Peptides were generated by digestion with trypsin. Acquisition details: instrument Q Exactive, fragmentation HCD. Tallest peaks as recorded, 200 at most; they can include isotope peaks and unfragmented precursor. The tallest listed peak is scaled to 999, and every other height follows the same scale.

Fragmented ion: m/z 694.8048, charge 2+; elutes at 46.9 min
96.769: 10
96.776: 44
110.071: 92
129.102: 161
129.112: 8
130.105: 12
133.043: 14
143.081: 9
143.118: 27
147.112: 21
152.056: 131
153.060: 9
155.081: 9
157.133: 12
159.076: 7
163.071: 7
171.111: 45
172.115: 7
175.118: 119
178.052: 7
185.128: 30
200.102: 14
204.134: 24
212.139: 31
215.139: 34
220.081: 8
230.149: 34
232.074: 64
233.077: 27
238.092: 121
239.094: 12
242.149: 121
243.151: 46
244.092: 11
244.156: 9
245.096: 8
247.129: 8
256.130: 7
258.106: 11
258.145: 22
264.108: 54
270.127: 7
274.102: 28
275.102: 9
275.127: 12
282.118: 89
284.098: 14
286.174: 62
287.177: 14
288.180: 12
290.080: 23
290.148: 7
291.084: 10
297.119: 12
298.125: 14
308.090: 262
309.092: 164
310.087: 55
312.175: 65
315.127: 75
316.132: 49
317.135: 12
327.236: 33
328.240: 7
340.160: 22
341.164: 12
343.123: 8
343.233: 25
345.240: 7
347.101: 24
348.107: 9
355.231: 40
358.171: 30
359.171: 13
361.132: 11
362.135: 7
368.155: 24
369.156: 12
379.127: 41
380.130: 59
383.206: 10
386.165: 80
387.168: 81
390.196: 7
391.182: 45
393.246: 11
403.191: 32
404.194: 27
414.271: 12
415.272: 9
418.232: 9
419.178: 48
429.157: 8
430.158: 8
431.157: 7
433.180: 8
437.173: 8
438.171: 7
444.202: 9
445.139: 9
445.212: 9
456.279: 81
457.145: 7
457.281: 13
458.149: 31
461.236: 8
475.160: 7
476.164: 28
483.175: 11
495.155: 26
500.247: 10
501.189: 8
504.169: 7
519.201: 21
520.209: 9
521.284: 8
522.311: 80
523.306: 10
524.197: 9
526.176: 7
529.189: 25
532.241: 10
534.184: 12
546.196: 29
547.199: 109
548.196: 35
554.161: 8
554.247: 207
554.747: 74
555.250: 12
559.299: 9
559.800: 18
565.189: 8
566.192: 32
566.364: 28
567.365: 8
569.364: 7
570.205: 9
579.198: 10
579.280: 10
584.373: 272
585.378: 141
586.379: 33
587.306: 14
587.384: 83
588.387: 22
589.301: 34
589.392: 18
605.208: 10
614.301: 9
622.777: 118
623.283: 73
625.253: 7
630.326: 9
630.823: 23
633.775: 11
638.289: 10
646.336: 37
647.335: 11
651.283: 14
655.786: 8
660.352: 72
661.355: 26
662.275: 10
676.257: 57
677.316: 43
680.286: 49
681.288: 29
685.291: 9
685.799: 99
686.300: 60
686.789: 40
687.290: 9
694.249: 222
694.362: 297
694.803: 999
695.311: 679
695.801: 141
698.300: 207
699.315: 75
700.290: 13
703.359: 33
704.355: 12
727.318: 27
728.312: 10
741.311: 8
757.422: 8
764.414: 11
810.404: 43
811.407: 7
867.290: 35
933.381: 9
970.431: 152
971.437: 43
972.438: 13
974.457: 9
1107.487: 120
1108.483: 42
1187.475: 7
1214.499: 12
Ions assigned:
ion	m/z
y1 +R	175.118
y2 +H	312.175
y4 +PL	522.311
y6 +C[Carbamidomethyl]Q	810.404
y7 +C[Carbamidomethyl]	970.431
y8 +H	1107.487
y8²⁺	554.247
y9²⁺ +H	622.777
y10²⁺ +G	651.283
b3 +SGH	282.118
b4 +H	419.178
b7 +C[Carbamidomethyl]C[Carbamidomethyl]Q	867.290
b10 +PLH	1214.499
b3-H2O	264.108
a4	391.182
precursor-H2O²⁺	685.799
precursor²⁺	694.803
immonium H	110.071
immonium R	129.112
immonium C(cam)	133.043
y8²⁺ isotope	554.747
y8²⁺ 2nd isotope	555.250
y9²⁺ isotope	623.283
precursor-H2O²⁺ isotope	686.300
precursor²⁺ isotope	695.311
y6 isotope	811.407
y7 isotope	971.437
y7 2nd isotope	972.438
y8 isotope	1108.483
Possible identities:
- SGHHC[Carbamidomethyl]C[Carbamidomethyl]QPLHR	0.99
PTMs: carbamidomethylation on C5 and carbamidomethylation on C6
Elemental formula: C55H85N23O16S2
Precursor mass error: -2.6 ppm
Explained intensity: 38%
Neutral mass: 1387.595 Da
Stretches of unproven order: C6-Q7, P8-L9